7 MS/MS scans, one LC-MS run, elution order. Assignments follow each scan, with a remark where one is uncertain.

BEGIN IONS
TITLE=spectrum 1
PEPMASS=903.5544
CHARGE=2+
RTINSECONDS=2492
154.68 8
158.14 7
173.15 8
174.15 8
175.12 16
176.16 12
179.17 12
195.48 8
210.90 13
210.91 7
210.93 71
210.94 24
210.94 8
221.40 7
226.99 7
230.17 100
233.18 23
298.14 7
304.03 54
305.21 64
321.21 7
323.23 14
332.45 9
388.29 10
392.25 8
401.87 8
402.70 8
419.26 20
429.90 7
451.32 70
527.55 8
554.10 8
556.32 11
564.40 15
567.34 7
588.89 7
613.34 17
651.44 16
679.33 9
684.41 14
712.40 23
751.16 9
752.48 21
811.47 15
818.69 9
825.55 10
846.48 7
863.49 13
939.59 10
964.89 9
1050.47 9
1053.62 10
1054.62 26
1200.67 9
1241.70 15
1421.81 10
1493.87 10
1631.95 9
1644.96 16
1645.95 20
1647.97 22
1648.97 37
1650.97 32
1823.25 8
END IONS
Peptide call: [TMTpro]-SK[TMTpro]NDTSLK[TMTpro] with an M+1 precursor (0.85) / another sequence or form (0.15)
Calculated monoisotopic mass: 1804.0876 Da; Species: Rattus norvegicus; Residues whose order the peaks leave open: K2-D4
Peaks accounted for: {"451.32": "y1", "305.21": "intact tag", "1054.62": "b4 isotope", "752.48": "y4", "651.44": "y3", "564.40": "y2", "1241.70": "b6", "1053.62": "b4", "392.25": "b1"}

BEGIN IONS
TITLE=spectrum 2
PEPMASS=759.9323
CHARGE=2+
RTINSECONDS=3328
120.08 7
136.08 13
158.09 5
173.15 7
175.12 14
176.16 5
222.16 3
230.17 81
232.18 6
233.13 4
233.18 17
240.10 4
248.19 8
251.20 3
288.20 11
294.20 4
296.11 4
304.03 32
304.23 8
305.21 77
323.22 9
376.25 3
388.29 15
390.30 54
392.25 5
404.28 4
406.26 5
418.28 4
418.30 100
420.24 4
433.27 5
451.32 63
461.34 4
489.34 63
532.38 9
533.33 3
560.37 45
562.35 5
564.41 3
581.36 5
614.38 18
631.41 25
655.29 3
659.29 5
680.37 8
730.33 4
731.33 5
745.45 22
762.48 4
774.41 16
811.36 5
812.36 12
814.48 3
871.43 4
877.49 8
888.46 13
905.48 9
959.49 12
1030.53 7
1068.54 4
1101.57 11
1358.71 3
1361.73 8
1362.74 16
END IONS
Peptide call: [TMTpro]-LAAANC[Carbamidomethyl]YK[TMTpro] (0.99)
Calculated monoisotopic mass: 1517.8521 Da; Precursor mass error: -1.4 ppm; Species: Rattus norvegicus; Residues whose order the peaks leave open: none
Peaks accounted for: {"418.30": "b1", "305.21": "intact tag", "489.34": "b2", "451.32": "y1", "390.30": "a1", "560.37": "b3", "631.41": "b4", "745.45": "b5", "614.38": "y2", "774.41": "y3", "888.46": "y4", "136.08": "Y immonium", "959.49": "y5", "1101.57": "y7", "532.38": "a3", "905.48": "b6", "877.49": "a6", "1030.53": "y6", "1068.54": "b7", "461.34": "a2", "871.43": "y4-NH3"}

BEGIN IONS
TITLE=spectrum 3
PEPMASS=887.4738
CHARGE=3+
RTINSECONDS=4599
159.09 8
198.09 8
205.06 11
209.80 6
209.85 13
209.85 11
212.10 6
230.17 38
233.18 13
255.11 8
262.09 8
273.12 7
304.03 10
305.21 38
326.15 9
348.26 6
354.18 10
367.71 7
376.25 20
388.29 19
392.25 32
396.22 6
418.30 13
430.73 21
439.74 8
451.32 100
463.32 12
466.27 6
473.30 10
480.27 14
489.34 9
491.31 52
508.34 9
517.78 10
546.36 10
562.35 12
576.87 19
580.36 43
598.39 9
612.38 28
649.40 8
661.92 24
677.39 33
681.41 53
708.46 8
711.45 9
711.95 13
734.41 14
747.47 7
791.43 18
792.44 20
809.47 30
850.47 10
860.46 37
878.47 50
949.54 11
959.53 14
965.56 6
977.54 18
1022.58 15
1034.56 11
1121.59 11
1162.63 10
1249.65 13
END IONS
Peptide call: [TMTpro]-SVWGGSVGSAGLAGM[Oxidation]GGVQTEK[TMTpro] with an M+1 precursor (0.99)
Calculated monoisotopic mass: 2658.3932 Da; Species: Rattus norvegicus; Residues whose order the peaks leave open: A10-G11, L12-M15, G17-V18
Peaks accounted for: {"451.32": "y1", "681.41": "y3", "491.31": "b2", "878.47": "b6", "580.36": "y2", "305.21": "intact tag", "860.46": "b6-H2O", "677.39": "b3", "392.25": "b1", "809.47": "y4", "792.44": "y4-NH3", "977.54": "b7", "791.43": "b5", "1022.58": "y7", "959.53": "b7-H2O", "734.41": "b4", "1249.65": "b11", "463.32": "a2", "562.35": "y2-H2O", "205.06": "int(GM[Oxidation])", "1121.59": "b9", "1034.56": "b8", "949.54": "a7", "1162.63": "y9-CH4SO", "850.47": "a6", "473.30": "b2-H2O", "649.40": "a3", "262.09": "int(GM[Oxidation]G)", "159.09": "W immonium", "273.12": "int(GSAG)", "965.56": "y6"}

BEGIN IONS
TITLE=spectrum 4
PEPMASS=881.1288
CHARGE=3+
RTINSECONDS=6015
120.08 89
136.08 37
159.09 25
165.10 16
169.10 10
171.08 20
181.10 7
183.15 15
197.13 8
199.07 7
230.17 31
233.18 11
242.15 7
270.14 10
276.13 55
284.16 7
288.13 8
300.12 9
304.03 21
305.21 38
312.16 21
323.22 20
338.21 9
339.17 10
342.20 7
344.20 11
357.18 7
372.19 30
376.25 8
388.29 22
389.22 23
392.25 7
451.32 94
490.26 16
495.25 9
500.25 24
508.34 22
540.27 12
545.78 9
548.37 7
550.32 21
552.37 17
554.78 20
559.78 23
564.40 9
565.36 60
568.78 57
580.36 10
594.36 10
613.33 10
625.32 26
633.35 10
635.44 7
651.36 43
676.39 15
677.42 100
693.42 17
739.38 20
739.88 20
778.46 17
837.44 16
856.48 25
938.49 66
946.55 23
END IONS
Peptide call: [TMTpro]-SGTTWM[Oxidation]SEILDMIYQGGK[TMTpro] (0.50) / [TMTpro]-SGTTWMSEILDM[Oxidation]IYQGGK[TMTpro] (0.40)
Species: Rattus norvegicus
Peaks accounted for for the first candidate: {"451.32": "y1", "565.36": "y3", "651.36": "b4", "305.21": "intact tag", "136.08": "Y immonium", "159.09": "W immonium", "856.48": "y5", "508.34": "y2", "550.32": "b3", "693.42": "y4", "837.44": "b5", "676.39": "y4-NH3", "633.35": "b4-H2O", "392.25": "b1", "342.20": "int(ILD)"}

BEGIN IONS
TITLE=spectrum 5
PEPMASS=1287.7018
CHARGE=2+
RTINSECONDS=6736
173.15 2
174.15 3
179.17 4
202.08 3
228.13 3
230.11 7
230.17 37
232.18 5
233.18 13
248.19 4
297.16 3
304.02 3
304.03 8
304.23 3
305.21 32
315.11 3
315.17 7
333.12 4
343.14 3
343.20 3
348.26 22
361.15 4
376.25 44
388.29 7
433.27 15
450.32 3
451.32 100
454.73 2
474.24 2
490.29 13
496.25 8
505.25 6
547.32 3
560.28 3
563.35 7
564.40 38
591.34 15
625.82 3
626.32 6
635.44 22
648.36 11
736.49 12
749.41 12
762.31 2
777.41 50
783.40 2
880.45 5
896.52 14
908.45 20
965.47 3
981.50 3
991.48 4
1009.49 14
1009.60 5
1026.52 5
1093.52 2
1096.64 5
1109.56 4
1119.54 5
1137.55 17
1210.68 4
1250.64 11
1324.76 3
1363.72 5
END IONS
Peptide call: [TMTpro]-AGGTGEMTQLLNSLC[Carbamidomethyl]TAIK[TMTpro] with an M+1 precursor (0.99)
Calculated monoisotopic mass: 2572.3850 Da; Species: Rattus norvegicus; Residues whose order the peaks leave open: none
Peaks accounted for: {"451.32": "y1", "777.41": "b6", "376.25": "b1", "564.40": "y2", "305.21": "intact tag", "635.44": "y3", "348.26": "a1", "908.45": "b7", "1137.55": "b9", "591.34": "b4", "433.27": "b2", "896.52": "y5", "1009.49": "b8", "490.29": "b3", "736.49": "y4", "749.41": "a6", "1250.64": "b10", "648.36": "b5", "315.17": "int(LNS)", "230.11": "int(TQ)", "563.35": "a4", "1009.60": "y6", "1119.54": "b9-H2O", "1096.64": "y7", "1363.72": "b11", "880.45": "a7", "333.12": "int(C[Carbamidomethyl]TA)", "1109.56": "a9", "361.15": "int(MTQ)", "991.48": "b8-H2O", "1210.68": "y8", "202.08": "int(NS)", "315.11": "int(C[Carbamidomethyl]TA-H2O)", "297.16": "int(LNS-H2O)", "981.50": "a8", "343.20": "int(TQL)", "228.13": "int(LN)", "343.14": "int(MTQ-H2O)", "474.24": "int(MTQL)"}

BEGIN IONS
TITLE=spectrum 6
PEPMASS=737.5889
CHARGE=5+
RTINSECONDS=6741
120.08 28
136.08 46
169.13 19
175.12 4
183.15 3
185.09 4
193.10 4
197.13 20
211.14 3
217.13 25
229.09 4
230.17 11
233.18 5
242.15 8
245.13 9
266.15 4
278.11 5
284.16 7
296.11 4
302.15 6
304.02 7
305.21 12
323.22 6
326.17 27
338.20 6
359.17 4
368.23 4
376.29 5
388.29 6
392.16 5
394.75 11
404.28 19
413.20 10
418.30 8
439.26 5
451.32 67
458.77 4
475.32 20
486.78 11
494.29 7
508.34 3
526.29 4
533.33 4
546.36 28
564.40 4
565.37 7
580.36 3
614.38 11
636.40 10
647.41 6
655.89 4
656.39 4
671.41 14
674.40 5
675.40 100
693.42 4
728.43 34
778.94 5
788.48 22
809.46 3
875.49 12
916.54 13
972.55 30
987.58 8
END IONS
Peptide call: [TMTpro]-VAAELQAGTC[Carbamidomethyl]YINNYNVSPVELPFGGYK[TMTpro] with an M+1 precursor (0.90)
Calculated monoisotopic mass: 3681.8998 Da; Species: Rattus norvegicus; Residues whose order the peaks leave open: G8-L22
Peaks accounted for: {"675.40": "b4", "451.32": "y1", "136.08": "Y immonium", "728.43": "y4", "972.55": "y6", "120.08": "F immonium", "546.36": "b3", "326.17": "int(PVE)", "217.13": "int(PF-CO)", "788.48": "b5", "475.32": "b2", "197.13": "int(PV)", "169.13": "int(PV-CO)", "404.28": "b1", "671.41": "y3", "916.54": "b6", "875.49": "y5", "305.21": "intact tag", "614.38": "y2", "486.78": "y6(2+)", "413.20": "int(SPVE)", "245.13": "int(PF)", "987.58": "b7", "242.15": "int(LQ)", "284.16": "int(VSP)", "302.15": "int(PFG)", "647.41": "a4", "439.26": "int(PVEL)", "278.11": "int(NY)", "392.16": "int(NNY)", "376.29": "a1", "266.15": "int(VSP-H2O)", "185.09": "int(SP)", "359.17": "int(PFGG)", "229.09": "int(NN)", "183.15": "int(LP-CO)", "211.14": "int(LP)"}

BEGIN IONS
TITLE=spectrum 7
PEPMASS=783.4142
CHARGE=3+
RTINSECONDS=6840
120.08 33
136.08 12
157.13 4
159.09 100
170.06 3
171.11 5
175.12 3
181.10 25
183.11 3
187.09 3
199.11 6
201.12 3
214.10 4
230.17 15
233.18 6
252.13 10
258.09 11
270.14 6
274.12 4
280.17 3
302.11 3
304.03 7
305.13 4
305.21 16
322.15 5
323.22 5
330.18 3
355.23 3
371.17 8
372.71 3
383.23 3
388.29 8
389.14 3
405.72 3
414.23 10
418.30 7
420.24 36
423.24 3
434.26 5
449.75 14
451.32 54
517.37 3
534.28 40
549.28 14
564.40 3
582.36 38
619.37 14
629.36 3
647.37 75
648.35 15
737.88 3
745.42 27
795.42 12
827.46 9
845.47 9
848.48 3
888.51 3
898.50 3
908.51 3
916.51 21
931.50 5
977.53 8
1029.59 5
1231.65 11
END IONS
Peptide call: [TMTpro]-N[Deamidated]NLPTAISDWWYMK[TMTpro] (0.95)
Calculated monoisotopic mass: 2347.2168 Da; Precursor mass error: +1.7 ppm; Species: Rattus norvegicus; Residues whose order the peaks leave open: P4-T5, S8-D9
Peaks accounted for: {"159.09": "W immonium", "647.37": "b3", "451.32": "y1", "534.28": "b2", "582.36": "y2", "420.24": "b1", "745.42": "y3", "181.10": "int(PT-H2O)", "916.51": "b6", "305.21": "intact tag", "619.37": "a3", "136.08": "Y immonium", "1231.65": "b9", "252.13": "int(PTA-H2O)", "845.47": "b5", "827.46": "b5-H2O", "270.14": "int(PTA)", "199.11": "int(PT)", "171.11": "int(PT-CO)", "1029.59": "b7", "931.50": "y4", "274.12": "int(DW-CO)", "183.11": "int(IS-H2O)", "201.12": "int(IS)", "629.36": "b3-H2O", "888.51": "a6", "389.14": "int(SDW)", "383.23": "int(LPTA)", "302.11": "int(DW)", "898.50": "b6-H2O"}

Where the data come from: Taxonomy: Rattus norvegicus. Sample conditions: strain: Wistar (RjHan:WI), male; material: liver; fraction: 1. The peptides come from proteins digested with trypsin. Fragmentation was carried out by HCD, with Q Exactive HF as the instrument.